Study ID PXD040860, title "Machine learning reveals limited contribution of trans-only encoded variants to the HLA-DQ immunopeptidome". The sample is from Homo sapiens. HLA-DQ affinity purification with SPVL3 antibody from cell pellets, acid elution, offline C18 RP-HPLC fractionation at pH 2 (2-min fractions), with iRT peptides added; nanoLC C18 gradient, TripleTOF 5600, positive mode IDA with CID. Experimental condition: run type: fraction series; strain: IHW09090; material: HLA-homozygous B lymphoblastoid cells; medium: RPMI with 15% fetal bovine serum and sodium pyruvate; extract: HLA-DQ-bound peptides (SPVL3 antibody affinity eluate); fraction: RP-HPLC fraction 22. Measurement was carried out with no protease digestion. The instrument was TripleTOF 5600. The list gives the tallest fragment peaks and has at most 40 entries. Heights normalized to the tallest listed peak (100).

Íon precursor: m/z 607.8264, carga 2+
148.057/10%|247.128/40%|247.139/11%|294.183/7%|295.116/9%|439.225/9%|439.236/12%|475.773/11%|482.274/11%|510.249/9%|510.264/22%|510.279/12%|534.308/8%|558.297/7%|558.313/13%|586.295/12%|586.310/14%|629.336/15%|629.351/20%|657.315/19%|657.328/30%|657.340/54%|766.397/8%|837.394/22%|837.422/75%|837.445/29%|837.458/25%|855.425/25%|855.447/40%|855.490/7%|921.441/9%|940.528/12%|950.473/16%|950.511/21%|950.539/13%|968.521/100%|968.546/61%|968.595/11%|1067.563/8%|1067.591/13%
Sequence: APVGGGAFPTIVE 0.99
Backbone bonds with an ion: 6 of 12; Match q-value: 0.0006; Source protein: Protein disulfide-isomerase A6 (PDIA6, Q15084); Position in protein: 396-408; Taxon: Homo sapiens; Precursor neutral mass: 1213.638 Da; Residues whose order the peaks leave open: A1-G6, P9-T10
Fragment assignments:
148.057/10% "none"|247.128/40% "y2"|247.139/11% "none"|294.183/7% "none"|295.116/9% "none"|439.225/9% "b6"|439.236/12% "none"|475.773/11% "none"|482.274/11% "a7"|510.249/9% "none"|510.264/22% "b7"|510.279/12% "none"|534.308/8% "none"|558.297/7% "none"|558.313/13% "y5"|586.295/12% "none"|586.310/14% "none"|629.336/15% "a8"|629.351/20% "none"|657.315/19% "none"|657.328/30% "none"|657.340/54% "b8"|766.397/8% "none"|837.394/22% "none"|837.422/75% "b10-H2O"|837.445/29% "none"|837.458/25% "none"|855.425/25% "b10"|855.447/40% "none"|855.490/7% "none"|921.441/9% "none"|940.528/12% "a11"|950.473/16% "none"|950.511/21% "b11-H2O"|950.539/13% "none"|968.521/100% "b11"|968.546/61% "none"|968.595/11% "none"|1067.563/8% "none"|1067.591/13% "b12"